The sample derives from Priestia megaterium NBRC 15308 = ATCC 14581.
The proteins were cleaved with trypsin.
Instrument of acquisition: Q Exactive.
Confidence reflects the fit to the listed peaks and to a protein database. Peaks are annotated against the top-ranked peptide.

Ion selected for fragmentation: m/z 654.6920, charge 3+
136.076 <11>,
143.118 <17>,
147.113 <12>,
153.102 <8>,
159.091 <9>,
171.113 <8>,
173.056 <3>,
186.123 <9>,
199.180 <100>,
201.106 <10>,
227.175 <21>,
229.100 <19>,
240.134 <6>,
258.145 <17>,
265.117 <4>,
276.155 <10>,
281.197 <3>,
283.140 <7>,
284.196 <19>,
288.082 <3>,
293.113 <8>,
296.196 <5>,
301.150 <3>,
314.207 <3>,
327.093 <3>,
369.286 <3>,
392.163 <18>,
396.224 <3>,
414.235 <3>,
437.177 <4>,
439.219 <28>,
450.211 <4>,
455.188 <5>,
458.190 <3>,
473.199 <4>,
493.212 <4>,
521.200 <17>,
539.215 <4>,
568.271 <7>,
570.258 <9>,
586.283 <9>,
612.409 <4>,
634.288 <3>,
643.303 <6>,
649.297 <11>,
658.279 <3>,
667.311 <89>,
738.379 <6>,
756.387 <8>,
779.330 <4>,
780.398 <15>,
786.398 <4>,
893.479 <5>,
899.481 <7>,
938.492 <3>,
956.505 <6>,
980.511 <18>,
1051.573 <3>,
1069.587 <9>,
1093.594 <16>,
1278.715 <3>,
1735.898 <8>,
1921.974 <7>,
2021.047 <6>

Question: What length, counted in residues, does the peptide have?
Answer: The peptide has 18 residues.

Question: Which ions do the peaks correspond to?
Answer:
| m/z | ion |
|---|---|
| 199.180 | a2 |
| 667.311 | y5 |
| 439.219 | y3 |
| 227.175 | b2 |
| 229.100 | internal-PM |
| 284.196 | b3 |
| 980.511 | y8 |
| 392.163 | internal-PMY |
| 143.118 | internal-IG-CO |
| 258.145 | y2-H2O |
| 1093.594 | y9 |
| 780.398 | y6 |
| 147.113 | y1 |
| 136.076 | Y immonium |
| 649.297 | y5-H2O |
| 201.106 | internal-PM-CO |
| 276.155 | y2 |
| 1069.587 | b11 |
| 570.258 | y4 |
| 186.123 | internal-GK |
| 171.113 | internal-IG |
| 293.113 | internal-YE |
| 1735.898 | y16 |
| 899.481 | b17-H2O^2+ |
| 893.479 | y7 |
| 296.196 | internal-LSL-H2O |
| 265.117 | internal-YE-CO |
| 314.207 | internal-LSL |
| 1051.573 | b11-H2O |
| 414.235 | internal-DGKL |
| 173.056 | internal-GD |
| 288.082 | internal-GDD |
| 1278.715 | y11 |
| 301.150 | internal-DGK |

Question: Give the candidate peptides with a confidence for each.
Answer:
* IIGIGDDGKLSLLPMYEK | firm
Further peaks fit a co-eluting peptide: KLGIHVASPVFDGAREEDVWATIEEAGMSR (5+, m/z 654.93): y4 450.211, y7 779.330, b18 1921.974, b19 2021.047